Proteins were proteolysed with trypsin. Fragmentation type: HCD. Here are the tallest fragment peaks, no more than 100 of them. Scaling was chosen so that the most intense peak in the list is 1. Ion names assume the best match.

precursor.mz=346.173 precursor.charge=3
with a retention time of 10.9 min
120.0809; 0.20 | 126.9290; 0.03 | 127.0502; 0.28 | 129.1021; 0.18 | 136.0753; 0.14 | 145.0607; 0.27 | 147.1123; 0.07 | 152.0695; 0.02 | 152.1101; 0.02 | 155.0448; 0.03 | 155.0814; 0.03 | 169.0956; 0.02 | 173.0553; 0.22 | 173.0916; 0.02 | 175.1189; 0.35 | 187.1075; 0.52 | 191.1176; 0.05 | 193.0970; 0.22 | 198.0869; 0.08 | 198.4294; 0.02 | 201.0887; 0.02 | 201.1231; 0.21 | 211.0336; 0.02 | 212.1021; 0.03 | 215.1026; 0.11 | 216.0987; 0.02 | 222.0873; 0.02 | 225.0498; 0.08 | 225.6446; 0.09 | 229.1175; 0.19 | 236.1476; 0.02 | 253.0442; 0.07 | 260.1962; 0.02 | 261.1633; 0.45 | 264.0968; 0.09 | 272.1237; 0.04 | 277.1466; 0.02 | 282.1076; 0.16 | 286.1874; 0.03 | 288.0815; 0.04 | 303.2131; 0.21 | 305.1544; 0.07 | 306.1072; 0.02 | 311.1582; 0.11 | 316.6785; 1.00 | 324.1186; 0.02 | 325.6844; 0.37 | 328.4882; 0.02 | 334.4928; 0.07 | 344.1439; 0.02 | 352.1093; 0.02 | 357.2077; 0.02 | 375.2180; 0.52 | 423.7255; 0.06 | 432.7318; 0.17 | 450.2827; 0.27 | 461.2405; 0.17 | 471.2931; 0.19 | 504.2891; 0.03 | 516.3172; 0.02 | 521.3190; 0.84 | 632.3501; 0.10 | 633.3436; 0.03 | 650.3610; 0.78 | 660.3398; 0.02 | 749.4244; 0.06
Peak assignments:
175.12,y1 +R
303.21,y2 +K
152.11,y2 2+
450.28,y3 +F
225.64,y3 2+
521.32,y4 +A
261.16,y4 2+
650.36,y5 +E
325.68,y5 2+
749.42,y6 +V
375.22,y6 2+
432.73,y7 2+ +D
461.24,y8 2+ +G
173.06,b2 +DG
288.08,b3 +D
286.19,y2-NH3
504.29,y4-NH3
632.35,y5-H2O
316.68,y5-H2O 2+
423.73,y7-H2O 2+
155.04,b2-H2O
145.06,a2
173.09,int. EA-CO
187.11,int. DV-CO
201.09,int. EA
201.12,int. VE-CO
215.10,int. DV
229.12,int. VE
272.12,int. GDV
344.14,int. DVE
120.08,imm(F)
Interpretation: DGDVEAFKR (99%)
Modifications: none
Formula: C44H69N13O16
Calculated mass: 1035.4985 Da
Explained intensity: 76%
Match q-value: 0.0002
Precursor neutral mass: 1035.497 Da
Order not shown by the fragments: none